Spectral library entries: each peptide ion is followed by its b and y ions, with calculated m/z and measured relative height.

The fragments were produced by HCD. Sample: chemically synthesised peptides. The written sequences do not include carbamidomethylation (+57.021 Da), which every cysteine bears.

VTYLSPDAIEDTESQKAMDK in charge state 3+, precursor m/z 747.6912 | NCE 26
[147.113,6%] = y1
[201.123,27%] = b2
[262.140,5%] = y2
[364.187,14%] = b3
[393.180,3%] = y3
[464.217,2%] = y4
[477.271,6%] = b4
[564.303,2%] = b5
[733.346,9%] = y13++
[790.859,3%] = y14++
[807.403,2%] = y7
[839.385,76%] = y15++
[882.901,100%] = y16++
[939.443,48%] = y17++
[1020.975,63%] = y18++
[1071.499,12%] = y19++
[1152.520,2%] = y10
[1281.563,7%] = y11

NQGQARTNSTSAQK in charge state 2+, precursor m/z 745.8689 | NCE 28
[147.113,73%] = y1
[243.109,55%] = b2
[275.171,55%] = y2
[433.241,37%] = y4
[573.268,42%] = b11++
[624.818,43%] = y12++
[688.847,45%] = y13++
[1058.497,35%] = b10
[1145.529,23%] = b11
[1216.567,100%] = b12
[1248.629,27%] = y12
[1344.625,64%] = b13

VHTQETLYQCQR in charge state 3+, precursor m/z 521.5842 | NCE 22
[175.119,5%] = y1
[232.108,3%] = y3++
[237.135,3%] = b2
[296.137,12%] = y4++
[298.145,2%] = b5++
[303.178,6%] = y2
[338.182,1%] = b3
[348.669,18%] = b6++
[377.669,59%] = y5++
[405.211,12%] = b7++
[434.211,9%] = y6++
[463.208,50%] = y3
[466.241,3%] = b4
[484.735,3%] = y7++
[486.743,10%] = b8++
[550.772,4%] = b9++
[591.267,91%] = y4
[595.283,14%] = b5
[630.788,2%] = b10++
[663.809,1%] = y10++
[694.817,1%] = b11++
[696.331,48%] = b6
[754.330,100%] = y5
[809.415,71%] = b7
[867.414,14%] = y6
[968.462,1%] = y7
[972.479,11%] = b8
[1100.537,3%] = b9

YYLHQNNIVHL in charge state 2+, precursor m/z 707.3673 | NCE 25
[269.161,100%] = y2
[327.134,34%] = b2
[368.229,18%] = y3
[440.218,6%] = b3
[467.214,6%] = b7++
[481.313,4%] = y4
[487.762,50%] = y8++
[523.756,5%] = b8++
[544.304,57%] = y9++
[577.277,18%] = b4
[595.356,4%] = y5
[625.836,16%] = y10++
[641.820,87%] = b10++
[705.336,12%] = b5
[709.399,18%] = y6
[837.458,29%] = y7
[933.421,11%] = b7
[974.517,38%] = y8
[1046.505,31%] = b8
[1087.601,15%] = y9
[1145.574,93%] = b9

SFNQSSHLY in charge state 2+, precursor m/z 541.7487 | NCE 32
[182.081,32%] = y1
[235.108,76%] = b2
[295.165,18%] = y2
[349.151,14%] = b3
[367.677,2%] = y6++
[394.670,2%] = b7++
[424.698,5%] = y7++
[432.224,56%] = y3
[477.209,5%] = b4
[498.233,2%] = y8++
[519.256,35%] = y4
[564.241,3%] = b5
[606.288,69%] = y5
[651.273,6%] = b6
[734.347,22%] = y6
[788.332,6%] = b7
[848.390,100%] = y7
[995.458,2%] = y8

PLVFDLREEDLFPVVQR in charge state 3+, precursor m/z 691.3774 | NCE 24
[175.119,3%] = y1
[211.144,43%] = b2
[299.687,40%] = y5++
[310.213,24%] = b3
[373.221,8%] = y6++
[501.314,5%] = y4
[572.308,11%] = b5
[598.367,89%] = y5
[607.806,29%] = b10++
[664.348,41%] = b11++
[694.370,5%] = y11++
[737.882,26%] = b12++
[745.436,14%] = y6
[750.912,33%] = y12++
[786.409,9%] = b13++
[808.426,13%] = y13++
[858.520,7%] = y7
[881.960,60%] = y14++
[931.494,100%] = y15++
[988.036,24%] = y16++
[1327.689,13%] = b11
[1474.758,13%] = b12

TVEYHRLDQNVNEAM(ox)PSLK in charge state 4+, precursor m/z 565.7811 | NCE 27
[147.113,4%] = y1
[201.123,9%] = b2
[222.644,6%] = y4++
[260.197,3%] = y2
[296.162,2%] = y5++
[330.166,1%] = b3
[347.229,2%] = y3
[381.524,1%] = b9+++
[419.539,1%] = b10+++
[444.282,41%] = y4
[452.562,1%] = b11+++
[490.576,2%] = b12+++
[507.754,4%] = b8++
[533.590,6%] = b13+++
[557.269,4%] = b14+++
[571.783,15%] = b9++
[591.317,22%] = y5
[606.281,1%] = b15+++
[628.805,100%] = b10++
[662.354,20%] = y6
[678.339,29%] = b11++
[735.360,27%] = b12++
[791.397,19%] = y7
[799.882,28%] = b13++
[835.400,12%] = b14++
[905.440,22%] = y8
[1014.500,2%] = b8

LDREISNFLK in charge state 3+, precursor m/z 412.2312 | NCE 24
[147.113,9%] = y1
[193.113,1%] = b3++
[204.136,1%] = y3++
[229.118,2%] = b2
[257.635,5%] = b4++
[260.197,7%] = y2
[261.158,1%] = y4++
[304.674,2%] = y5++
[314.177,3%] = b5++
[357.693,3%] = b6++
[361.216,1%] = y6++
[385.219,1%] = b3
[407.265,8%] = y3
[414.714,1%] = b7++
[488.248,1%] = b8++
[503.788,15%] = y8++
[514.262,18%] = b4
[521.308,13%] = y4
[544.790,1%] = b9++
[561.301,100%] = y9++
[608.340,32%] = y5
[627.346,8%] = b5
[714.378,2%] = b6
[721.424,1%] = y6
[828.421,3%] = b7
[850.467,1%] = y7
[975.489,4%] = b8

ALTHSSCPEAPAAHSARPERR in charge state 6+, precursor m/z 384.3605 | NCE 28
[175.119,24%] = y1
[185.128,7%] = b2
[331.220,2%] = y2
[336.853,25%] = y8+++
[360.532,15%] = y9+++
[379.169,12%] = b7++
[384.211,57%] = y10+++
[392.730,4%] = y6++
[416.562,100%] = y11+++
[423.235,4%] = b4
[427.695,4%] = b8++
[436.246,27%] = y7++
[440.241,12%] = y12+++
[492.216,2%] = b9++
[504.776,28%] = y8++
[510.267,9%] = b5
[515.606,4%] = y14+++
[540.294,32%] = y9++
[557.315,2%] = y4
[575.813,51%] = y10++
[597.299,7%] = b6
[624.339,15%] = y11++
[659.858,5%] = y12++
[724.379,3%] = y13++
[757.330,30%] = b7
[759.344,3%] = b15++
[983.425,2%] = b9

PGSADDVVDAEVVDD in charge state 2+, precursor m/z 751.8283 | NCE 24
[134.045,11%] = y1
[249.072,76%] = y2
[348.140,39%] = y3
[428.178,7%] = b5
[447.209,15%] = y4
[543.205,11%] = b6
[642.273,18%] = b7
[741.341,45%] = b8
[856.368,20%] = b9
[927.405,22%] = b10
[1056.448,100%] = b11
[1155.516,73%] = b12
[1254.585,25%] = b13

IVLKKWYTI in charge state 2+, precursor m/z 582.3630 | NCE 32
[132.102,55%] = y1
[213.160,94%] = b2
[233.150,47%] = y2
[419.745,13%] = y6++
[476.287,38%] = y7++
[516.816,17%] = b8++
[525.821,69%] = y8++
[710.387,47%] = y5
[768.513,15%] = b6
[838.482,64%] = y6
[951.566,100%] = y7
[1050.635,12%] = y8

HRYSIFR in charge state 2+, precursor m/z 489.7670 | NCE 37
[175.119,100%] = y1
[272.635,8%] = b4++
[294.167,16%] = b2
[322.187,8%] = y2
[329.177,7%] = b5++
[402.711,3%] = b6++
[421.238,16%] = y6++
[435.271,2%] = y3
[522.303,18%] = y4
[544.263,16%] = b4
[657.347,25%] = b5
[685.367,87%] = y5
[804.415,16%] = b6

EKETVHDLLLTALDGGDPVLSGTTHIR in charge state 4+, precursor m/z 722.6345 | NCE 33
[175.119,48%] = y1
[258.145,10%] = b2
[288.203,18%] = y2
[386.209,8%] = y7++
[387.187,5%] = b3
[420.198,13%] = b7++
[425.262,10%] = y3
[442.751,8%] = y8++
[476.740,5%] = b8++
[492.285,4%] = y9++
[526.310,11%] = y4
[533.282,14%] = b9++
[540.812,40%] = y10++
[587.304,5%] = b5
[589.824,7%] = b10++
[627.357,11%] = y5
[640.348,13%] = b11++
[655.347,14%] = y13++
[675.867,12%] = b12++
[684.379,41%] = y6
[712.860,10%] = y14++
[735.386,6%] = b21+++
[754.393,16%] = b22+++
[769.402,11%] = y15++
[771.411,100%] = y7
[804.921,4%] = y16++
[855.444,8%] = y17++
[877.464,7%] = y25+++
[884.495,73%] = y8
[904.457,9%] = b17++
[952.473,17%] = b8
[983.563,10%] = y9
[1065.557,14%] = b9
[1080.616,46%] = y10
[1082.584,7%] = y21++

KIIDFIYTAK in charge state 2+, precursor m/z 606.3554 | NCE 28
[147.113,20%] = y1
[218.150,13%] = y2
[242.186,14%] = b2
[319.198,15%] = y3
[355.270,6%] = b3
[470.297,10%] = b4
[482.261,20%] = y4
[595.345,8%] = y5
[617.366,6%] = b5
[730.450,12%] = b6
[742.413,21%] = y6
[857.440,35%] = y7
[893.513,6%] = b7
[970.524,100%] = y8
[994.561,9%] = b8
[1065.598,8%] = b9
[1083.609,38%] = y9